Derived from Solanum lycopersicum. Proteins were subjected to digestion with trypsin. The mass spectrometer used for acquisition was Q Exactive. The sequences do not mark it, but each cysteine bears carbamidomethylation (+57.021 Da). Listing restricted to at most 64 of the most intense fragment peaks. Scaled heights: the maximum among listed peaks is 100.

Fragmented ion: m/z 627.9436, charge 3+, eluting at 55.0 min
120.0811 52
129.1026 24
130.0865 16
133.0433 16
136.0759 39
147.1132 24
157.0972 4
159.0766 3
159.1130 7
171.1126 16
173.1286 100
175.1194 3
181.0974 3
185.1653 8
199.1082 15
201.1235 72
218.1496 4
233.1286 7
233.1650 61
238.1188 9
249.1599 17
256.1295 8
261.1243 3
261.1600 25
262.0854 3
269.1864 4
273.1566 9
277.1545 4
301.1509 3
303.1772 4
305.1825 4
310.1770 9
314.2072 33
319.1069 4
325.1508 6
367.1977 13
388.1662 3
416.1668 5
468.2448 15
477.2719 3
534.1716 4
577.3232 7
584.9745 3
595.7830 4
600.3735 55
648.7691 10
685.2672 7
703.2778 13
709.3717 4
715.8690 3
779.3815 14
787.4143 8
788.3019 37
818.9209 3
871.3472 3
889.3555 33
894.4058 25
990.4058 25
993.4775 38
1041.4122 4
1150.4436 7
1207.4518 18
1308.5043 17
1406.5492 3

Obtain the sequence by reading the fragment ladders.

The precursor at m/z 627.9436 with charge 3+ has a neutral mass of 1880.809 Da.

y series, C-terminal residue first, counted from water plus a proton (19.018):
y1 147.1132: +128.0954 = K
y2 310.1770: +163.0638 = Y
y3 367.1977: +57.0207 = G
y4 468.2448: +101.0471 = T
y6 788.3019: +320.0571 = a mass that would fit C(+57.02) + C(+57.02)
y7 889.3555: +101.0536 = T
y8 990.4058: +101.0503 = T
y9 1150.4436: +160.0378 = C(+57.02)
y10 1207.4518: +57.0082 = G
y11 1308.5043: +101.0525 = T
Step from the final y ion to the whole peptide (MH+): 573.31 = a gap, not read here

Starting from a proton (1.007), the b series reads from the N-terminus:
b2 201.1235: +200.1162 = a gap that fits L/I + S, or T + V (order open)
b3 314.2072: +113.0837 = L/I
b4 477.2719: +163.0647 = Y
b 993.4775: +516.2056 = a gap, not read here

Given the precursor mass, the b ion at 477.2719 and the y ion at 1308.5043 break bonds that are 97.05 apart: P

These steps get as far as <gap 200.1162>LYPTGCTT<gap 320.0571>TGYK, leaving the gaps open. Any L could be I.

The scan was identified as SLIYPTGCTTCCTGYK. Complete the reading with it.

The gap of 200.1162 is SL, calculated 200.116.
The gap of 320.0571 is C[Carbamidomethyl]C[Carbamidomethyl], calculated 320.061.
Calculated mass 1880.811 Da; observed 1880.809 Da.

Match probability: 0.99
Fragment assignments: 173.1286 is a2, 201.1235 is b2, 136.0759 is imm. Y, 993.4775 is b9, 788.3019 is y6, 889.3555 is y7, 314.2072 is b3, 990.4058 is y8, 147.1132 is y1, 129.1026 is y1-H2O, 1207.4518 is y10, 1308.5043 is y11, 249.1599 is IY-CO internal, 130.0865 is y1-NH3, 133.0433 is imm. C(cam), 171.1126 is PT-CO internal, 199.1082 is PT internal, 468.2448 is y4, 703.2778 is y12++, 367.1977 is y3, 238.1188 is PTG-H2O internal, 310.1770 is y2, 256.1295 is PTG internal, 233.1286 is YP-CO internal, 1150.4436 is y9, 277.1545 is IY internal, 319.1069 is TGC internal, 262.0854 is CT internal, 159.0766 is TG internal, 871.3472 is y7-H2O, 477.2719 is b4, 261.1243 is YP internal, 181.0974 is PT-H2O internal